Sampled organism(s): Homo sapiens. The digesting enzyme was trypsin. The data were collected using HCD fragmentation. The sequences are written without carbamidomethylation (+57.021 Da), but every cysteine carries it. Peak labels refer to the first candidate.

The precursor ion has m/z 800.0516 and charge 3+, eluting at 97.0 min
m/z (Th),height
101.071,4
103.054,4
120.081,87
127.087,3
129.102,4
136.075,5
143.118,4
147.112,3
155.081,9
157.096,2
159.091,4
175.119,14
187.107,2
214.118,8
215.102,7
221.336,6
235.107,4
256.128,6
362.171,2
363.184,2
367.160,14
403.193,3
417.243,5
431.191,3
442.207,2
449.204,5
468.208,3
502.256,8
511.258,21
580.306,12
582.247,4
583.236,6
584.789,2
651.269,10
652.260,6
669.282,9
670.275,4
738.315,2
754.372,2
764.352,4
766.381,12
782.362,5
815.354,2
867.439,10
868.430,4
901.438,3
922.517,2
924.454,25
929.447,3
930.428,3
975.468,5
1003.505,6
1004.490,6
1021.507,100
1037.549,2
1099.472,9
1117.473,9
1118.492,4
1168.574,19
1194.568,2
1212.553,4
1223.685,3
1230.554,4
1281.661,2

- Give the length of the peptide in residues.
  A total of 21 residues.

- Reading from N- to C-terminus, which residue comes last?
  Arginine (R)

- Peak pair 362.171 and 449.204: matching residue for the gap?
  A difference of 87.033 is observed; it matches serine (S), residue mass 87.032.

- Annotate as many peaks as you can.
  y1: 175.119
y3: 417.243
y4: 580.306
y5: 766.381
y6: 867.439
y7: 924.454
y8: 1021.507
y8 2+: 511.258
y9: 1168.574
y9 2+: 584.789
y10: 1281.661
y17 2+: 975.468
b2: 215.102
b3: 362.171
b4: 449.204
b8: 815.354
b11: 1117.473
b12: 1230.554
y8-H2O: 1003.505
y8-NH3: 1004.490
y8-H2O 2+: 502.256
b4-H2O: 431.191
b11-H2O: 1099.472
b12-H2O: 1212.553
a2: 187.107
internal PG-CO: 127.087
internal PG: 155.081
internal FS: 235.107
internal PGT: 256.128
internal PPGD: 367.160
internal FPGT: 403.193
internal PGTW: 442.207
internal PPGDT: 468.208
internal PPGDTN: 582.247
Imm-F: 120.081
Imm-Y: 136.075
Imm-W: 159.091

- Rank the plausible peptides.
  1. VN[Deamidated]FSPPGDTNSLFPGTWYLER: confident, 99%

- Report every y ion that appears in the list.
  y1, y3, y4, y5, y6, y7, y8, y9, y10 and y17.

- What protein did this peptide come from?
  Hydroxymethylglutaryl-CoA synthase, mitochondrial (HMGCS2, P54868), residues 474 to 494.

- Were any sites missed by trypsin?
  None.

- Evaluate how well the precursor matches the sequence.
  Theoretical m/z = 800.0499, thus error = +2.2 ppm.